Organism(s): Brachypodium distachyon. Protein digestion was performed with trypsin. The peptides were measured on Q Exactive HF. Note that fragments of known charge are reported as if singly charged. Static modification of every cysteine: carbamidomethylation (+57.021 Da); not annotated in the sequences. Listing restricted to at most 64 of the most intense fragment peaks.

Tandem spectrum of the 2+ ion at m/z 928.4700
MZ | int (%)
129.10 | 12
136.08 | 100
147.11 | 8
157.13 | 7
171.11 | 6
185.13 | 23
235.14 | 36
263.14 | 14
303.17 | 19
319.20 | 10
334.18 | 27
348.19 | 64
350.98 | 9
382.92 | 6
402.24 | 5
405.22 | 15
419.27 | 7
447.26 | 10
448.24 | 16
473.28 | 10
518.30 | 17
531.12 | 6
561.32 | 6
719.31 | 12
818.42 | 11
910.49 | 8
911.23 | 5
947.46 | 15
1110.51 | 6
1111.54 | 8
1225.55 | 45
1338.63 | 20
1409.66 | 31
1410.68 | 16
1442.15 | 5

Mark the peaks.
y1-H2O 129.10, Y immonium 136.08, y1 147.11, a2 157.13, internal-VA 171.11, b2 185.13, internal-YV-CO 235.14, internal-YV 263.14, y3 319.20, internal-AYV 334.18, b3 348.19, internal-AYVA 405.22, b4 447.26, y4 448.24, b5 518.30, y5 561.32, y7 818.42, y8 947.46, y10 1225.55, y11 1338.63, y12 1409.66

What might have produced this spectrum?
LAYVALDYEQELETAK
Chance of being right: 99%
Alternative assignments: none in contention

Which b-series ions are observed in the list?
b2, b3, b4 and b5.

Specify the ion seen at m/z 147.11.
m/z 147.11: y1, the last residue (K), charge 1+.

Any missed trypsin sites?
No missed cleavages.

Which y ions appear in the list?
y1, y3, y4, y5, y7, y8, y10, y11 and y12.